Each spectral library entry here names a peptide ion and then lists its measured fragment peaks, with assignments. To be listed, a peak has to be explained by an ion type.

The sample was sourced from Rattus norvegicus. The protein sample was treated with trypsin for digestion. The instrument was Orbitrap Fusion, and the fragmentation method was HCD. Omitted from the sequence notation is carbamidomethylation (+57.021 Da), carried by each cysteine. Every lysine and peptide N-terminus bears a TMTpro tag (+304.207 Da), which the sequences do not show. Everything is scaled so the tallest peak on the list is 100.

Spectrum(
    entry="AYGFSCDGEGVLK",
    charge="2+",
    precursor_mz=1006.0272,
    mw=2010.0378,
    peak_mz=[305.214,348.257,376.252,451.320,511.320,539.315,564.404,596.336,663.473,715.411,720.494,743.405,830.437,831.440,906.557,1105.495,1106.497,1291.560,1292.559],
    y=[59,33,100,91,12,30,52,29,8,17,26,26,9,10,29,21,29,9,11],
    annotation=["cleaved tag","a1","b1","y1","a2","b2","y2","b3","y3","a4","y4","b4","b5","b5 13C","y6","b7","b7 13C","b9","b9 13C"]
)
Reliability: confident, 99%

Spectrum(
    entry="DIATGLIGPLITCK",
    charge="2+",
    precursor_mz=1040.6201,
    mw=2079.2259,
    peak_mz=[268.166,305.215,420.242,451.320,533.326,604.363,611.350,705.410,712.398,762.432,847.522,875.516,988.599,989.602,1035.619,1036.619,1092.641,1093.644,1205.728],
    y=[15,56,100,94,38,42,34,16,60,38,22,77,25,29,19,19,34,43,13],
    annotation=["int IGP","cleaved tag","b1","y1","b2","b3","y2","b4","y3","b5","a6","b6","b7","b7 13C","y6","y6 13C","y7","y7 13C","y8"]
)
Reliability: confident, 99%

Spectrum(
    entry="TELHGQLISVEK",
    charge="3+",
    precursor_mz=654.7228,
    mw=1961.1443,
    peak_mz=[186.087,195.088,251.150,299.172,305.215,323.146,393.228,406.262,421.738,436.230,451.320,476.762,485.767,507.310,535.305,542.310,562.352,580.363,620.394,633.363,648.389,679.431,757.453,766.463,785.448,842.469,879.547,970.528,992.631],
    y=[8,5,3,5,7,5,36,4,47,4,23,4,100,3,30,25,4,23,8,6,46,11,3,31,7,4,10,3,3],
    annotation=["int GQ","int HG","int LH","int GQL","cleaved tag","int HGQ","b4(2+)","b1","b5(2+)","int LHGQ","y1","b6-H2O(2+)","b6(2+)","a2","b2","b7(2+)","y2-H2O","y2","a3","b9-H2O(2+)","b3","y3","a4","y4","b4","b5","y5","b6","y6"]
)
Reliability: confident, 99%

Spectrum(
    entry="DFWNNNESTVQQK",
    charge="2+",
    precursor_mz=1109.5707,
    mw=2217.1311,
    peak_mz=[229.093,305.215,420.241,451.320,539.315,561.368,562.352,567.310,579.379,689.426,690.410,707.436,725.394,753.388,806.505,839.437,867.431,907.552,953.479,981.474,994.584,1095.517,1101.058,1123.628,1224.560,1237.667,1311.590,1351.711,1384.643,1394.627,1412.638,1465.755,1511.709],
    y=[4,34,100,66,19,7,16,51,35,9,17,45,23,27,18,5,25,15,4,19,22,16,16,5,16,7,7,6,4,10,7,5,4],
    annotation=["int NN","cleaved tag","b1","y1","a2","y2-H2O","y2-NH3","b2","y2","y3-H2O","y3-NH3","y3","a3","b3","y4","a4","b4","y5","a5","b5","y6","b6","precursor-NH3(2+)","y7","b7","y8","b8","y9","a9","b9-H2O","b9","y10","b10"]
)
Reliability: confident, 99%